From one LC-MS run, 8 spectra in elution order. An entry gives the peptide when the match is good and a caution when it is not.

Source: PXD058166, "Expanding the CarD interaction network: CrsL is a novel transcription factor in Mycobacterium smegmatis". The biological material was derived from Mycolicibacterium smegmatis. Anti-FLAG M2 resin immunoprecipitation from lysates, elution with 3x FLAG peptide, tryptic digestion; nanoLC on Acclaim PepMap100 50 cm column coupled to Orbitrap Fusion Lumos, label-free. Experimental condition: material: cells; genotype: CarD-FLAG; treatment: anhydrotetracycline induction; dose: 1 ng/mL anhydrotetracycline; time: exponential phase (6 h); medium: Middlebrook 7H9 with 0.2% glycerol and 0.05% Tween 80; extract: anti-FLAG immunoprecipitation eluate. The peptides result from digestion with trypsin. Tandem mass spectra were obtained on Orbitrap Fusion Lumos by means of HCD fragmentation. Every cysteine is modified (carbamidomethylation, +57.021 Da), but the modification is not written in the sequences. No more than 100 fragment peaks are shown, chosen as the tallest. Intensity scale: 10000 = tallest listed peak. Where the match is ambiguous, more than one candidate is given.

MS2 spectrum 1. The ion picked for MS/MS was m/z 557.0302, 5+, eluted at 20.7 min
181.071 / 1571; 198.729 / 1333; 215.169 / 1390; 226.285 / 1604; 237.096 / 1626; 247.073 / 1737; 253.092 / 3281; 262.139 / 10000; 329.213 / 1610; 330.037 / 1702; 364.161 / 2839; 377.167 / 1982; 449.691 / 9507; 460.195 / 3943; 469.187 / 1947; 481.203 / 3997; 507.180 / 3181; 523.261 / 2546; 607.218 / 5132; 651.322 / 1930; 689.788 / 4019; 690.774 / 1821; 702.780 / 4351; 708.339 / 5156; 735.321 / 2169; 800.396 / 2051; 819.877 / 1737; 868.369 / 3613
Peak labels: none
Proposed peptide: no confident match

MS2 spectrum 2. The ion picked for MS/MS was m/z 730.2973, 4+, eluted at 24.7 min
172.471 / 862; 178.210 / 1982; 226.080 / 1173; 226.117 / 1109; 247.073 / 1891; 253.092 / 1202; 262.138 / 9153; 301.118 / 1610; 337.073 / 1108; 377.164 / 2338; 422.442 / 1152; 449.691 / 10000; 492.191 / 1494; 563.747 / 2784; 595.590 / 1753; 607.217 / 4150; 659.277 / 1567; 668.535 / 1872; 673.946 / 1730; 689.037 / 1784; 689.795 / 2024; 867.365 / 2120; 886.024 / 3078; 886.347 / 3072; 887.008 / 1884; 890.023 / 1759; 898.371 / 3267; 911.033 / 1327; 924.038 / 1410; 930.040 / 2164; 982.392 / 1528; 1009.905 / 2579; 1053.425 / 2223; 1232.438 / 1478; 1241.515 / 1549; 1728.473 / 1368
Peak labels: none
Proposed peptide: no peptide assigned

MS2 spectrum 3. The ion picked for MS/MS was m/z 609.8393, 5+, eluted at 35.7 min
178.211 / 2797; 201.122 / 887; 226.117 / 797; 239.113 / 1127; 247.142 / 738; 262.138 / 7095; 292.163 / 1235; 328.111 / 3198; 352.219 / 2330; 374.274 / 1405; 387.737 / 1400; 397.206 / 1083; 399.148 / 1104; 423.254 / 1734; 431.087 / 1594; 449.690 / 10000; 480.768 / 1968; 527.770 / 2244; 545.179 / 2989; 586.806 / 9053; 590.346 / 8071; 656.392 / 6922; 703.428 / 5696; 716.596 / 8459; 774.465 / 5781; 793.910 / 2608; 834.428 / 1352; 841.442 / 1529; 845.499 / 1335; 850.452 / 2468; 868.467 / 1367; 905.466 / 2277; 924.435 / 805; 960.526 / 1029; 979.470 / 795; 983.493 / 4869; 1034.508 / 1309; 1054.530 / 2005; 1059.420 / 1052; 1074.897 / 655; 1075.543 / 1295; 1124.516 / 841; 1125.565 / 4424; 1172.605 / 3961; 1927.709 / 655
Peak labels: none
Proposed peptide: no peptide assigned

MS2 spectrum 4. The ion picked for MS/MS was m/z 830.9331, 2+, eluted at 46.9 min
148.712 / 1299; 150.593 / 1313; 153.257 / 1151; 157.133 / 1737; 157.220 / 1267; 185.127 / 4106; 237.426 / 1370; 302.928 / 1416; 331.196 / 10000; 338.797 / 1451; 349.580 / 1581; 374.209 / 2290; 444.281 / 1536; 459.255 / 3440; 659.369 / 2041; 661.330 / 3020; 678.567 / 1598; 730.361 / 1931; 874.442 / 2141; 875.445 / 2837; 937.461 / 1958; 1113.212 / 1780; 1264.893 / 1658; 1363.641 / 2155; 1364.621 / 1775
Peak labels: none
Proposed peptide: not identified

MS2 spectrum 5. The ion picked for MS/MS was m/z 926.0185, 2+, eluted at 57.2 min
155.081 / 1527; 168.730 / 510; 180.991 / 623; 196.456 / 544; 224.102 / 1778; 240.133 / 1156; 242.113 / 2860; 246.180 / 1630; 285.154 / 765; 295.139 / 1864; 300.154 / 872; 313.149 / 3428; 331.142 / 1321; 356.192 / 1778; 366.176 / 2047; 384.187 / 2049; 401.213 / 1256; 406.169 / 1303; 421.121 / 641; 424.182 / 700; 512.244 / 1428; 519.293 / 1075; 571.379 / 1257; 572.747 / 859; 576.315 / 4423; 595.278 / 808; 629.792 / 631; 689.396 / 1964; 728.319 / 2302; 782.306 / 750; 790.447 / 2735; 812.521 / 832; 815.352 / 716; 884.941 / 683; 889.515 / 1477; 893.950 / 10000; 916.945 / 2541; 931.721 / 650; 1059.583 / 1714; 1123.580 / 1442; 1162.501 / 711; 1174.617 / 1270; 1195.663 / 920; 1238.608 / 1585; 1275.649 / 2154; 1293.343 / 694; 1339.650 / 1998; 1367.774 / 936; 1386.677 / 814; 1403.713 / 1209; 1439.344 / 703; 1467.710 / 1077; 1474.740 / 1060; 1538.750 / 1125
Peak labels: none
Proposed peptide: unassigned

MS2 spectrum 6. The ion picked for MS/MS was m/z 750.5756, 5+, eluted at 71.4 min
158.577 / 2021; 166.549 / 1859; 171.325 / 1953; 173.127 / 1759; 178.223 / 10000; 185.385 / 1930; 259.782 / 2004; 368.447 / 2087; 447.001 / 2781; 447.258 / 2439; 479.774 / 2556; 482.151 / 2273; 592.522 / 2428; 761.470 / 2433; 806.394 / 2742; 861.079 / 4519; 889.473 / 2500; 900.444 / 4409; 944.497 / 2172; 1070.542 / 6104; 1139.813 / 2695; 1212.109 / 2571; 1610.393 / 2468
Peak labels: none
Proposed peptide: unknown

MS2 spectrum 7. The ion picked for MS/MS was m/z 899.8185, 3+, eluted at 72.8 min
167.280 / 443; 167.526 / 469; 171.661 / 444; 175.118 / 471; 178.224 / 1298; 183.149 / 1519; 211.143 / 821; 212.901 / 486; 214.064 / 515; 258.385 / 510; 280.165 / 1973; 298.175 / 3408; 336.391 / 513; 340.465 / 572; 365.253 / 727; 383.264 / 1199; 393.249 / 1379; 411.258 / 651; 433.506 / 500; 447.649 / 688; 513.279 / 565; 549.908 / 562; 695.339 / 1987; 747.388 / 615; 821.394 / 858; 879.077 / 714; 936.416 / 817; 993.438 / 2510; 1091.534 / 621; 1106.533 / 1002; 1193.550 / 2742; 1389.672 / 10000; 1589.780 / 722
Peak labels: none
Proposed peptide: no reliable match

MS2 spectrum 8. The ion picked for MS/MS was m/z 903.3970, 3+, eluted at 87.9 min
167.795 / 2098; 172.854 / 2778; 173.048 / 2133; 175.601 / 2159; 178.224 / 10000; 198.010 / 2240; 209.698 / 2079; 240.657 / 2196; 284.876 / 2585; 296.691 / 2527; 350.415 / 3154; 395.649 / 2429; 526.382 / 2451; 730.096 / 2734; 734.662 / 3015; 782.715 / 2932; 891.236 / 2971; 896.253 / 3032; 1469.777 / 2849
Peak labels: none
Proposed peptide: no reliable match